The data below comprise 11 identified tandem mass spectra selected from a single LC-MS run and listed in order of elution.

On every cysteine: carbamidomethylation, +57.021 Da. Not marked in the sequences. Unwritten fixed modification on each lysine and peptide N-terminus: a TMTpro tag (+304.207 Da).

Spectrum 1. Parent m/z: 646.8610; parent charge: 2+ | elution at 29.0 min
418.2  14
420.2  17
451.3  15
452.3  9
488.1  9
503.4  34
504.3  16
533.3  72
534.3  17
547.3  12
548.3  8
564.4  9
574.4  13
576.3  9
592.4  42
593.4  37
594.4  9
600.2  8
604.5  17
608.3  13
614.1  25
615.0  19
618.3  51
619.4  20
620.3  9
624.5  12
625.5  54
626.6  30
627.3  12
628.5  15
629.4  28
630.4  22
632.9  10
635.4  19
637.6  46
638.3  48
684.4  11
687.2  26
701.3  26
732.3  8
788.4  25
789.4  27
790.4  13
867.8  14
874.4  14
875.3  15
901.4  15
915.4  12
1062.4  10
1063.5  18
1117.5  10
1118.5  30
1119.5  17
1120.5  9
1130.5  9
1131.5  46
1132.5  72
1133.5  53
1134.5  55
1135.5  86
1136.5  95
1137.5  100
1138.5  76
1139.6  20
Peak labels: 418.2 is y3 | 701.3 is y6 | 901.4 is y8 | 592.4 is b3 | 788.4 is b5 | 875.3 is b6 | 1118.5 is b8 | 488.1 is y4-NH3 | 574.4 is b3-H2O | 564.4 is a3 | 451.3 is a2 or y8++ | 637.6 is precursor-H2O++ | 1119.5 is b8 isotope
Putative peptide: SSLPVSNER
Conf.: 0.90
Competing matches: none found
Theoretical neutral mass: 1291.7057 Da
Organism: Homo sapiens

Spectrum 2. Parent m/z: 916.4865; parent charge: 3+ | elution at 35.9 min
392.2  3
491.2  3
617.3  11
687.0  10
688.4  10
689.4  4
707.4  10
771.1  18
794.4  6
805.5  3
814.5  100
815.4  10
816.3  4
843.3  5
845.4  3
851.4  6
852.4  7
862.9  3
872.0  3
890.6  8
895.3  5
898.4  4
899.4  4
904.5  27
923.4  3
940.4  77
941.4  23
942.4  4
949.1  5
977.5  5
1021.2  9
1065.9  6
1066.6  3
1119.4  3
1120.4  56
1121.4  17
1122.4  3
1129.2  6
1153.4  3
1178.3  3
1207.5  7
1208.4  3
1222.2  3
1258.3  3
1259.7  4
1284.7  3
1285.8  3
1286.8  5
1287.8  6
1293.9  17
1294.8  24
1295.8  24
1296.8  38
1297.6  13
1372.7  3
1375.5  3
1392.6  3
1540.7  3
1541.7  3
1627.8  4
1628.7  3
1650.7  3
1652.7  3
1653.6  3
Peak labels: 617.3 is y7 | 843.3 is y9 | 940.4 is y10 | 1372.7 is y11 | 687.0 is y11++ | 1540.7 is y13 | 771.1 is y13++ | 1627.8 is y14 | 814.5 is y14++ | 872.0 is y15++ | 949.1 is y17++ | 1021.2 is y19++ | 392.2 is b1 | 491.2 is b2 | 707.4 is b4 | 794.4 is b5 | 851.4 is b6 | 1120.4 is b9 | 1207.5 is b10 | 1375.5 is b12 | 688.4 is b12++ | 904.5 is b13++ | 1065.9 is b16++ | 923.4 is y10-NH3 | 862.9 is y15-H2O++ | 941.4 is y10 isotope | 1121.4 is b9 isotope | 1208.4 is b10 isotope | 1541.7 is y13 isotope | 1628.7 is y14 isotope
Putative peptide: SVSESGPGDSPAKPPEGSAGVAR
Conf.: 0.99
Competing matches: none found
Theoretical neutral mass: 2746.4383 Da
Organism: Homo sapiens

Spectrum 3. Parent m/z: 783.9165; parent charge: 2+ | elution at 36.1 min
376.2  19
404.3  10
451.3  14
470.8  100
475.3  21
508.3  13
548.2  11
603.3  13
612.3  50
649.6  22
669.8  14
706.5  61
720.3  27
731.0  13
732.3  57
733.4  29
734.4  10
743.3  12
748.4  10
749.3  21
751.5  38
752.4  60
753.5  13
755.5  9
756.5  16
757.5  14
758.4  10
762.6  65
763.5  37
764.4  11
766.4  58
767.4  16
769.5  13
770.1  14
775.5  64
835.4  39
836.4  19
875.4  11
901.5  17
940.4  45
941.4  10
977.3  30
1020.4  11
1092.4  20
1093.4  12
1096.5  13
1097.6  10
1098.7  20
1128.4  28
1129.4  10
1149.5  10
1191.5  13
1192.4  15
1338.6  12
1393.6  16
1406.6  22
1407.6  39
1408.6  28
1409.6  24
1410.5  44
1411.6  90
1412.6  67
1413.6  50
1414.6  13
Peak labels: 732.3 is y6 | 1092.4 is y10 | 1191.5 is y11 | 376.2 is b1 | 475.3 is b2 | 720.3 is b5 | 835.4 is b6 | 977.3 is b7-H2O | 733.4 is y6 isotope | 836.4 is b6 isotope | 1093.4 is y10 isotope
Putative peptide: AVSTGDCGQVLR
Conf.: 0.90
Competing matches: none found
Theoretical neutral mass: 1565.8156 Da
Organism: Homo sapiens

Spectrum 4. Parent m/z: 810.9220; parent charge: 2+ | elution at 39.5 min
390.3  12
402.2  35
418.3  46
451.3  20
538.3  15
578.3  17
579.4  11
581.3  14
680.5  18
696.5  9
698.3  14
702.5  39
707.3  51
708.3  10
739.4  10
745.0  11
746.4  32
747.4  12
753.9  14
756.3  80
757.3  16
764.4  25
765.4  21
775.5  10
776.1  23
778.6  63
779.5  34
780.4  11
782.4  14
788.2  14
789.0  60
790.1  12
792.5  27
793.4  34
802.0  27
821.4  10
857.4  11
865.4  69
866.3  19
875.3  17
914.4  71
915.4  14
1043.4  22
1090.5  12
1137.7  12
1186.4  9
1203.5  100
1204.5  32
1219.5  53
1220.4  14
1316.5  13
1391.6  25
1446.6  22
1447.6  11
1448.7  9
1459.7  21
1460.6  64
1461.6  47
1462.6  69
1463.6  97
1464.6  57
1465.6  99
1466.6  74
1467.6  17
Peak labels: 402.2 is y4 | 756.3 is y7 | 857.4 is y8 | 914.4 is y9 | 1043.4 is y10 | 1203.5 is y11 | 418.3 is b1 | 578.3 is b2 | 707.3 is b3 | 764.4 is b4 | 865.4 is b5 | 1090.5 is b7 | 1219.5 is b8 | 1446.6 is b11 | 1186.4 is y11-NH3 | 746.4 is b4-H2O | 1316.5 is b10-NH3 | 390.3 is a1 | 802.0 is precursor-H2O++ | 708.3 is b3 isotope | 747.4 is b4-H2O isotope | 757.3 is y7 isotope | 866.3 is b5 isotope | 915.4 is y9 isotope | 1204.5 is y11 isotope | 1220.4 is b8 isotope | 1447.6 is b11 isotope
Putative peptide: LCEGTPQEGGLR
Conf.: 0.99
Competing matches: none found
Theoretical neutral mass: 1619.8262 Da
Organism: Homo sapiens

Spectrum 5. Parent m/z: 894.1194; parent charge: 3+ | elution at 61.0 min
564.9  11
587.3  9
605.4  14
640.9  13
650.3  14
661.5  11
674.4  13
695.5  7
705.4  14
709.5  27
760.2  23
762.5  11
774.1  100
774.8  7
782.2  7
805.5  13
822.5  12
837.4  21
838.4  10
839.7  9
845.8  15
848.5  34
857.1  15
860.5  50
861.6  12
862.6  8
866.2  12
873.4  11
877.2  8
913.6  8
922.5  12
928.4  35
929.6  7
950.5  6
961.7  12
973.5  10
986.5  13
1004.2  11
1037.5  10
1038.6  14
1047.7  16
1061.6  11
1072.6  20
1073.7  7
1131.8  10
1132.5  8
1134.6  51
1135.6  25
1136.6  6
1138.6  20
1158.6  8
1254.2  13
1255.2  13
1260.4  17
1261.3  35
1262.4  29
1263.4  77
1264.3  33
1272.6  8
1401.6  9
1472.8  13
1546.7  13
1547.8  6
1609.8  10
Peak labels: 587.3 is y5 | 674.4 is y6 | 837.4 is y7 | 950.5 is y8 | 1037.5 is y9 | 1134.6 is y10 | 1263.4 is y11 | 877.2 is y15++ | 928.4 is b5 | 564.9 is b7++ | 709.5 is b9++ | 1546.7 is b10 | 774.1 is b10++ | 822.5 is b11++ | 866.2 is b12++ | 922.5 is b13++ | 1004.2 is b14++ | 1047.7 is b15++ | 1131.8 is b17++ | 857.1 is b12-H2O++ | 913.6 is b13-H2O++ | 1038.6 is b15-H2O++ | 838.4 is y7 isotope | 1135.6 is y10 isotope | 1264.3 is y11 isotope | 1547.8 is b10 isotope
Putative peptide: ERPQLAECEEPSIYSPAFPR
Conf.: 0.99
Competing matches: none found
Theoretical neutral mass: 2679.3287 Da
Organism: Homo sapiens

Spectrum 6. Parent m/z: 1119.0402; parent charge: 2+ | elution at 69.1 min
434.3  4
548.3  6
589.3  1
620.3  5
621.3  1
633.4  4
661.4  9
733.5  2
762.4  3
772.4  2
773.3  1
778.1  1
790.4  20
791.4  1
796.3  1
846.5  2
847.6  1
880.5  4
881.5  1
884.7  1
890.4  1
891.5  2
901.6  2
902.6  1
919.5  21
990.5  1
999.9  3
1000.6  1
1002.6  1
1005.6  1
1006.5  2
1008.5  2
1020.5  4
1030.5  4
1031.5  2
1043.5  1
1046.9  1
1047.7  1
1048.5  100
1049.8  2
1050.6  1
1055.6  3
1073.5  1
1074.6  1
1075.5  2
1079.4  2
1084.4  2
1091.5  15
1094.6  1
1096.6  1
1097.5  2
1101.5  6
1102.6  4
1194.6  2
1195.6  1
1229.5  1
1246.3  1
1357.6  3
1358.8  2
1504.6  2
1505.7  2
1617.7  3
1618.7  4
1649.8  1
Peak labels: 1617.7 is y13 | 620.3 is b3 | 621.3 is b3 isotope | 1618.7 is y13 isotope
Putative peptide: AEDLFQDAYYQSPETR
Conf.: 0.90
Competing matches: none found
Theoretical neutral mass: 2236.0609 Da
Organism: Homo sapiens

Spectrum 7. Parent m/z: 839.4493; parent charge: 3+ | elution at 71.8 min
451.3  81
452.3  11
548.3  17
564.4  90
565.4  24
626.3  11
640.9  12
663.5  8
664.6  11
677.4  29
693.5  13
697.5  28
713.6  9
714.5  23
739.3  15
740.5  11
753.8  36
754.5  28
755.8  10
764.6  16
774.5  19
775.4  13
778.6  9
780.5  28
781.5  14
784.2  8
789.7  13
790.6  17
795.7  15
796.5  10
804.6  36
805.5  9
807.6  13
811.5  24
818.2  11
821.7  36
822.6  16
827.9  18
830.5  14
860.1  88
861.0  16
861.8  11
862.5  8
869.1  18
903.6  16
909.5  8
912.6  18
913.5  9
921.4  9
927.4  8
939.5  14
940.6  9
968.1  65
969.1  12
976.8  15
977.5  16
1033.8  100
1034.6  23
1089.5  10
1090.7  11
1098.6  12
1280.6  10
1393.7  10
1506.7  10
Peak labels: 451.3 is y1 | 564.4 is y2 | 693.5 is y3 | 780.5 is y4 | 909.5 is y5 | 677.4 is b4 | 774.5 is b5 | 1280.6 is b9 | 640.9 is b9++ | 1393.7 is b10 | 697.5 is b10++ | 1506.7 is b11 | 753.8 is b11++ | 804.6 is b12++ | 869.1 is b13++ | 912.6 is b14++ | 1033.8 is b16++ | 860.1 is b13-H2O++ | 903.6 is b14-H2O++ | 968.1 is b15-H2O++ | 452.3 is y1 isotope | 565.4 is y2 isotope | 781.5 is y4 isotope
Putative peptide: ITSAPDM[+15.9949]EDILTESEIK
Conf.: 0.99
Competing matches: none found
Theoretical neutral mass: 2515.3224 Da
Organism: Homo sapiens

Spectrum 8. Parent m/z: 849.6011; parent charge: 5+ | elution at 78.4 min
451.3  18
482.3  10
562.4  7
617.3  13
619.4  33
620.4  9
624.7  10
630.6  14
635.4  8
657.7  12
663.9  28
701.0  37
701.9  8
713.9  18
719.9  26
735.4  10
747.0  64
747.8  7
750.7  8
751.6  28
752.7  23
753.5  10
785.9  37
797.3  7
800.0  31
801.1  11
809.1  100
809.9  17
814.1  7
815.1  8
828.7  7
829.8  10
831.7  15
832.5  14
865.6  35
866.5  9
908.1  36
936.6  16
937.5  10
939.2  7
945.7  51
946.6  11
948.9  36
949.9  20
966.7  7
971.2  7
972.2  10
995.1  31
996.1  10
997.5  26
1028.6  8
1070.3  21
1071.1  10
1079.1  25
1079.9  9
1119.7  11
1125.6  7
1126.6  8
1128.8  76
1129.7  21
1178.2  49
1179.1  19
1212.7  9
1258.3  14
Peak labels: 451.3 is y1 | 735.4 is y3 | 482.3 is y5++ | 562.4 is y6++ | 619.4 is y7++ | 701.0 is y8++ | 751.6 is y9++ | 809.1 is y10++ | 865.6 is y11++ | 945.7 is y12++ | 995.1 is y13++ | 617.3 is b3 | 971.2 is b14++ | 1028.6 is b15++ | 1079.1 is b16++ | 1128.8 is b17++ | 1178.2 is b18++ | 1258.3 is b19++ | 1119.7 is b17-H2O++
Putative peptide: SPQPPVEEEDEHFDDTVVCLDTYNCDLHFK
Conf.: 0.99
Competing matches: none found
Theoretical neutral mass: 4242.9647 Da
Organism: Homo sapiens

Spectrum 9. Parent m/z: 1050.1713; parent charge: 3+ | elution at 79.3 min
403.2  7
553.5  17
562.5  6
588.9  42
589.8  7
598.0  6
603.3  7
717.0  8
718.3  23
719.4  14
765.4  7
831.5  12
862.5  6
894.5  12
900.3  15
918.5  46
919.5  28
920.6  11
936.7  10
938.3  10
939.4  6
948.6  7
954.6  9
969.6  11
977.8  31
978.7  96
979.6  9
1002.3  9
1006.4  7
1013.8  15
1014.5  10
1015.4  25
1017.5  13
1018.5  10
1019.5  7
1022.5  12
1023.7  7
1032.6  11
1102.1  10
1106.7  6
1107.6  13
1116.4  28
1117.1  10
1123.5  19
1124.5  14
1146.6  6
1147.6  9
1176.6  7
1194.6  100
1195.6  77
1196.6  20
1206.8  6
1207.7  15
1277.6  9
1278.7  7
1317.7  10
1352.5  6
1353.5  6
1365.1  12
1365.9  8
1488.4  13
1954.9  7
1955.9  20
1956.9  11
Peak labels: 403.2 is y3 | 603.3 is y5 | 718.3 is y6 | 831.5 is y7 | 918.5 is y8 | 1017.5 is y9 | 1146.6 is y10 | 1277.6 is y11 | 1954.9 is y18 | 977.8 is y18++ | 1013.8 is y19++ | 765.4 is b6 | 894.5 is b7 | 1022.5 is b8 | 1123.5 is b9 | 562.5 is b9++ | 1194.6 is b10 | 936.7 is b17++ | 1002.3 is b18++ | 1116.4 is b20++ | 1176.6 is b10-H2O | 719.4 is y6 isotope | 919.5 is y8 isotope | 1018.5 is y9 isotope | 1023.7 is b8 isotope | 1124.5 is b9 isotope | 1195.6 is b10 isotope | 1278.7 is y11 isotope
Putative peptide: SSAGSAEQTAPGDSTGYMEVSLDSLDLR
Conf.: 0.90
Competing matches: none found
Theoretical neutral mass: 3147.4839 Da
Organism: Homo sapiens

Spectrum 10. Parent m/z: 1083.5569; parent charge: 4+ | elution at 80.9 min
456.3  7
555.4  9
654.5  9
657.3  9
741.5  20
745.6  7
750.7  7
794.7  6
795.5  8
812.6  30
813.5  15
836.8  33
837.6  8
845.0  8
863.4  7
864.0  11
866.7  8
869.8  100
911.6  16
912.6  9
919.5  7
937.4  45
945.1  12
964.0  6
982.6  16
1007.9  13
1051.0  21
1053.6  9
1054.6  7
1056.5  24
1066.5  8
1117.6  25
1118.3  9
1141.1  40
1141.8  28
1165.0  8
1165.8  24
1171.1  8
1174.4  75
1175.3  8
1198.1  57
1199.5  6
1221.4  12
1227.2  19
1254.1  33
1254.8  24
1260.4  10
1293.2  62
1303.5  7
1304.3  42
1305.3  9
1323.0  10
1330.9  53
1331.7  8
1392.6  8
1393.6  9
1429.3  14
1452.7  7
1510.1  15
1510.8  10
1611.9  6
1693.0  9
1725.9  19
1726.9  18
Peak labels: 555.4 is y5 | 654.5 is y6 | 741.5 is y7 | 812.6 is y8 | 911.6 is y9 | 982.6 is y10 | 1053.6 is y11 | 750.7 is y15++ | 1725.9 is y17 | 863.4 is y17++ | 1323.0 is y22++ | 1254.1 is b17++ | 836.8 is b17+++ | 1303.5 is b18++ | 869.8 is b18+++ | 945.1 is b20+++ | 964.0 is b21+++ | 1510.8 is b22++ | 1007.9 is b22+++ | 1117.6 is b25+++ | 1141.1 is b26+++ | 794.7 is y8-H2O | 1611.9 is y16-NH3 | 813.5 is y8 isotope | 912.6 is y9 isotope | 1054.6 is y11 isotope | 1726.9 is y17 isotope
Putative peptide: SENNSSNSDIVHVEKEEVPEGMEEAAVASVVLPAR
Conf.: 0.90
Competing matches: none found
Theoretical neutral mass: 4330.1884 Da
Organism: Homo sapiens

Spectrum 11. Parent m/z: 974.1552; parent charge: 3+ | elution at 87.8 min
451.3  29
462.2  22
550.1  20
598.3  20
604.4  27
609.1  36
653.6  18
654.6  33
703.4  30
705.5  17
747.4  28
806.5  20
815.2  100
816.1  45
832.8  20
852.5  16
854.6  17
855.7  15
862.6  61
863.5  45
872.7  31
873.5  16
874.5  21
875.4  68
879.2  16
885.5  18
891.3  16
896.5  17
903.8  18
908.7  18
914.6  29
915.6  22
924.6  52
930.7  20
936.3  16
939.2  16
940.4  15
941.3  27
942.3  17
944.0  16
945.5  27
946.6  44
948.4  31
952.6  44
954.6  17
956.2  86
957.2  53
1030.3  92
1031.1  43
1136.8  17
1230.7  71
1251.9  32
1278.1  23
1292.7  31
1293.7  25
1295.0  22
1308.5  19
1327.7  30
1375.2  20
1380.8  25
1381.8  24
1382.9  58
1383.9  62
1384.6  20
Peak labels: 462.2 is y4 | 945.5 is y9 | 609.1 is y11++ | 815.2 is y15++ | 872.7 is y16++ | 1030.3 is y18++ | 747.4 is b4 | 862.6 is b5 | 1292.7 is b8 | 1295.0 is b20++ | 1293.7 is b8 isotope
Putative peptide: DTILDWEDSLPDRDLALADEASR
Conf.: 0.98
Competing matches: none found
Theoretical neutral mass: 2919.4423 Da
Organism: Homo sapiens

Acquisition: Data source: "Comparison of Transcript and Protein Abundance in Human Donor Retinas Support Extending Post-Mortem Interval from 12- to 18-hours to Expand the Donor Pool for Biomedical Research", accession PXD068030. This sample is of Homo sapiens origin. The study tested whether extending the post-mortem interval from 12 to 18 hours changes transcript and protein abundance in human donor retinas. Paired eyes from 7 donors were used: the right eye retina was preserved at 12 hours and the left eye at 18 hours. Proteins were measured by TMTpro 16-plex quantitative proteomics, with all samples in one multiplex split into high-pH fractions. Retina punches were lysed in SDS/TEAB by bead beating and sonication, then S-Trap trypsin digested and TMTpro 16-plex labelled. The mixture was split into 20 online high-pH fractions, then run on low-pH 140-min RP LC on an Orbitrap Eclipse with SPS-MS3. Experimental condition: material: retina (macular punch inferior to fovea); mixed in multiplex: post-mortem interval 12 h and 18 h, 7 donors; fraction: high pH fraction 20% acetonitrile. Digestion: trypsin. Data were collected with CID fragmentation on Orbitrap Eclipse. Fragments were measured at unit resolution, so match them within 0.5 m/z.